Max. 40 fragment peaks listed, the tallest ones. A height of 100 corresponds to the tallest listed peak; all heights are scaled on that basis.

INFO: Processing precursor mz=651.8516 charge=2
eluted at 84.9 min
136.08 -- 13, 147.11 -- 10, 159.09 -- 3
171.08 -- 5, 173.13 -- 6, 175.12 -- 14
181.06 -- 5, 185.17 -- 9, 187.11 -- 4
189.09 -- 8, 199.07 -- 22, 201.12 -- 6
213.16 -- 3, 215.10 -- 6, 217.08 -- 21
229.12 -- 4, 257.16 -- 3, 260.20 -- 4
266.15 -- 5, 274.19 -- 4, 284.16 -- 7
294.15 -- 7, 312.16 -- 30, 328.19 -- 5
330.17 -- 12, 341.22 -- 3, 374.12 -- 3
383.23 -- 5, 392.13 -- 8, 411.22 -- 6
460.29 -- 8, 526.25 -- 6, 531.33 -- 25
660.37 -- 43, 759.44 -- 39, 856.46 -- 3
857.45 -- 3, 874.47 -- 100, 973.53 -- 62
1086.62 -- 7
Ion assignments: y1 (175.12); y2 (274.19); y4 (460.29); y5 (531.33); y6 (660.37); y7 (759.44); y8 (874.47); y9 (973.53); y10 (1086.62); b2 (217.08); b3 (330.17); y2-NH3 (257.16); y8-H2O (856.46); b2-H2O (199.07); b3-H2O (312.16); b4-H2O (411.22); b5-H2O (526.25); a2 (189.09); int(SI-CO) (173.13); int(IV-CO) (185.17); int(SV) (187.11); int(SI) (201.12); int(IV) (213.16); int(VD) (215.10); int(VE) (229.12); int(IVD) (328.19)
Leading candidate: ESIVDVEASVVR (confidence 99%)
Modified residues: none | Molecular formula: C55H95N15O21 | Precursor error: +4.6 ppm | Cleavages seen: 9 of 11 | Neutral mass: 1301.689 Da

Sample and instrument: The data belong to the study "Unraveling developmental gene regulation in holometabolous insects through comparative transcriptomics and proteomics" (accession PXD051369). Sample: Bombyx mori. Experimental condition: material: whole animal; time: egg, freshly laid (white); stage: egg. The digesting enzyme was trypsin. Which instrument and fragmentation? Orbitrap Exploris 480 and HCD.